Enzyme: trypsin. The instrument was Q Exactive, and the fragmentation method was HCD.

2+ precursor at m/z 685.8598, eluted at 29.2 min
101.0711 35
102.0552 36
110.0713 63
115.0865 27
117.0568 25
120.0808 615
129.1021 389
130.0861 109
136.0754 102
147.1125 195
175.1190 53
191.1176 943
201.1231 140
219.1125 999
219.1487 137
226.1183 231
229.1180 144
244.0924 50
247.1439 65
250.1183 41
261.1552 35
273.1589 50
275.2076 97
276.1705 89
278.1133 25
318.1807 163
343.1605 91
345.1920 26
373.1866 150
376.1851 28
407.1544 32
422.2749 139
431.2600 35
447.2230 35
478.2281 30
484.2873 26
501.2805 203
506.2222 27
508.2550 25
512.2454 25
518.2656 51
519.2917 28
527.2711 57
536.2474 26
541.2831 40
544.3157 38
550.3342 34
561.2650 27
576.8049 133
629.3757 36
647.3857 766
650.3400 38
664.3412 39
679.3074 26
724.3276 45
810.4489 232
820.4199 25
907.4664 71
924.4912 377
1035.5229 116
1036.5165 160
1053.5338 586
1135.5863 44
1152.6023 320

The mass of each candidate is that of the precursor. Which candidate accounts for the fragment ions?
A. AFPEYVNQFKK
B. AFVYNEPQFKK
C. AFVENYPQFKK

C

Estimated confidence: 99%
Identified fragments:
| m/z | ion |
|---|---|
| 219.1125 | b2 |
| 191.1176 | a2 |
| 647.3857 | y5 |
| 120.0808 | immonium F |
| 1053.5338 | y8 |
| 129.1021 | y1-18 |
| 924.4912 | y7 |
| 1152.6023 | y9 |
| 810.4489 | y6 |
| 226.1183 | int(PQ) |
| 501.2805 | int(PQFK) |
| 147.1125 | y1 |
| 318.1807 | b3 |
| 1036.5165 | y8-17 |
| 373.1866 | int(PQF) |
| 229.1180 | int(VE) |
| 201.1231 | int(VE-28) |
| 422.2749 | y3 |
| 219.1487 | int(FV-28) |
| 576.8049 | y9^2 |
| 1035.5229 | y8-18 |
| 130.0861 | y1-17 |
| 136.0754 | immonium Y |
| 275.2076 | y2 |
| 343.1605 | int(VEN) |
| 276.1705 | int(FK) |
| 907.4664 | y7-17 |
| 247.1439 | int(FV) |
| 527.2711 | y8^2 |
| 518.2656 | y8-18^2 |
| 244.0924 | int(EN) |
| 724.3276 | b6 |
| 1135.5863 | y9-17 |
| 250.1183 | int(NY-28) |
| 650.3400 | y10^2 |
| 102.0552 | immonium E |
| 101.0711 | immonium Q |
| 447.2230 | b4 |
| 550.3342 | y4 |
| 407.1544 | int(ENY) |
| 376.1851 | int(FVE) |
| 561.2650 | b5 |
| 506.2222 | int(VENY) |
| 536.2474 | int(YPQF) |
| 278.1133 | int(NY) |